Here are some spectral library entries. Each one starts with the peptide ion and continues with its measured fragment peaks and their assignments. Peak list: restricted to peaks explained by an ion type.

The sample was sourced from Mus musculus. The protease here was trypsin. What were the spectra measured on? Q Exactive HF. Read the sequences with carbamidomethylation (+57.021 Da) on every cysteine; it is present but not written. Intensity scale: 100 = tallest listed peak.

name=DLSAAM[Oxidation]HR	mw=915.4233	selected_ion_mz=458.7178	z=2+
# Product m/z	Intensity	ion
688.319	41	y6
624.321	38	y6-CH4SO
601.286	13	y5
537.288	9	y5-CH4SO
530.251	15	y4
466.252	9	y4-CH4SO
426.722	2	p-CH4SO 2+
401.206	3	y7 2+
344.663	16	y6 2+
312.664	3	y6-CH4SO 2+
312.178	3	y2
301.147	6	y5 2+
298.140	8	b3-H2O
229.118	21	b2
201.123	100	a2
175.119	12	y1
159.076	3	int. SA
131.081	3	int. SA-CO
END
Estimated confidence: 99%

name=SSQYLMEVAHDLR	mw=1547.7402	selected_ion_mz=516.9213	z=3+
# Product m/z	Intensity	ion
970.474	51	y8
839.439	53	y7
710.392	45	y6
679.329	18	y11-NH3 2+
623.816	11	y10 2+
611.326	62	y5
542.284	46	y9 2+
540.288	14	y4
485.742	48	y8 2+
420.224	10	y7 2+
411.216	12	y7-H2O 2+
355.701	16	y6 2+
288.203	100	y2
277.154	28	int. YL
270.649	12	y4 2+
261.091	9	int. ME
249.160	59	int. YL-CO
216.097	11	int. SQ
175.119	48	y1
175.071	17	b2
157.060	12	b2-H2O
147.077	56	a2
136.076	74	immonium Y
110.072	31	immonium H
104.053	12	immonium M
102.055	16	immonium E
101.071	80	immonium Q
END
Estimated confidence: 99%

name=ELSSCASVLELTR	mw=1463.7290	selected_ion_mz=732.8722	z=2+
# Product m/z	Intensity	ion
1222.611	78	y11
1135.578	43	y10
1048.546	45	y9
888.514	78	y8
817.478	92	y7
730.445	33	y6
631.376	38	y5
524.776	4	y9 2+
518.293	25	y4
515.771	4	y9-H2O 2+
399.187	10	b4-H2O
389.251	22	y3
330.166	5	b3
319.107	5	int. SCA
312.155	27	b3-H2O
276.167	14	y2
248.070	4	int. SC
243.134	33	b2
232.075	3	int. CA
225.123	19	b2-H2O
215.139	100	a2
201.123	5	int. LS
175.119	18	y1
175.071	4	int. SS
173.129	4	int. LS-CO
157.061	4	int. SS-H2O
147.076	4	int. SS-CO
133.043	16	immonium C(cam)
102.055	5	a1
END
Estimated confidence: 99%